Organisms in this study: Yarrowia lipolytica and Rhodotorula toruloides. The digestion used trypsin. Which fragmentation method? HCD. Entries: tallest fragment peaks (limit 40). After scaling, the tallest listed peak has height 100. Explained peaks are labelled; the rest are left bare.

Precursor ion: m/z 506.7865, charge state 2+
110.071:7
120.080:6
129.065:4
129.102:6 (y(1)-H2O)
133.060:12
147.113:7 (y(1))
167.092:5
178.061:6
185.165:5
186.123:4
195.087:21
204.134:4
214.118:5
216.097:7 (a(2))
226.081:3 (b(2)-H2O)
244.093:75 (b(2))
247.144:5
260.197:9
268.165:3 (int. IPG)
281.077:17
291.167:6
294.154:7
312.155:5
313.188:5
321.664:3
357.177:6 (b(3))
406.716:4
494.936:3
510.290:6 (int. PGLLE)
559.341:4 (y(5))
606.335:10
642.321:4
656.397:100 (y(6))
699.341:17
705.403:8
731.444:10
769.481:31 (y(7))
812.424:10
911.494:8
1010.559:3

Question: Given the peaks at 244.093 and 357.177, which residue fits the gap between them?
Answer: Observed 113.084, residue mass 113.084, matched to leucine or isoleucine (L/I).

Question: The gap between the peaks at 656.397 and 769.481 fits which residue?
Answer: The gap amounts to 113.084; the matching residue is leucine or isoleucine (L/I) at residue mass 113.084.

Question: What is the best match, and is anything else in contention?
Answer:
- DQIPGLLEK | fairly high
Probably co-isolated: GHVNVVVIGHVDSGK (3+), giving 195.087 -> b(2); 204.134 -> y(2); 291.167 -> y(3); 294.154 -> b(3); 606.335 -> b(6); 642.321 -> y(6); 699.341 -> y(7); 705.403 -> b(7); 812.424 -> y(8); 911.494 -> y(9); 1010.559 -> y(10)